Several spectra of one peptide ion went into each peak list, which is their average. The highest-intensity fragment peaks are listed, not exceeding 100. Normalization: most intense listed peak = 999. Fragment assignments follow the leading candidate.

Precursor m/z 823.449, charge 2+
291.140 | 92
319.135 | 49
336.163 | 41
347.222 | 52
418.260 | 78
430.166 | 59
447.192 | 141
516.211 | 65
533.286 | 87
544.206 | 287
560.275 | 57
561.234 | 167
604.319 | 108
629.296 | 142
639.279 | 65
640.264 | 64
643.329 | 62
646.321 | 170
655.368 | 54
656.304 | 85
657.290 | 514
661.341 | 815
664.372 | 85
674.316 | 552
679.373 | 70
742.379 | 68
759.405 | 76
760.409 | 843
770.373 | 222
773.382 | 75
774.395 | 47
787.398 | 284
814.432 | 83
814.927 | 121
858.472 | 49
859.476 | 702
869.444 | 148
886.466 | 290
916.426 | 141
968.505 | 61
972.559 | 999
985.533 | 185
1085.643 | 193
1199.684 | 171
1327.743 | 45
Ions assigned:
ion	m/z
y10	972.559
y8	760.409
y7	661.341
y9	859.476
b7	674.316
b7-NH3	657.290
b9	886.466
b6-NH3	544.206
b8	787.398
b8-NH3	770.373
y11	1085.643
b10	985.533
y12	1199.684
a7	646.321
b6	561.234
b9-NH3	869.444
b5	447.192
precursor-NH3²⁺	814.927
y6	604.319
a4	291.140
y5	533.286
y13²⁺	664.372
b7-H2O	656.304
precursor-H2O²⁺	814.432
y4	418.260
a8	759.405
y7-H2O	643.329
b10-NH3	968.505
b5-NH3	430.166
y13-H2O²⁺	655.368
y3	347.222
a9	858.472
b4	319.135
y13	1327.743
Plausible peptides:
  GGGFQNILVVGADALSK: 0.99
Modified residues: none
Molecular formula: C73H120N20O23
Intensity explained: 90%
Order not fixed by the main ion series: G1-F4, L15-K17

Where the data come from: This sample is of Zea mays origin. The fragmentation method was CID.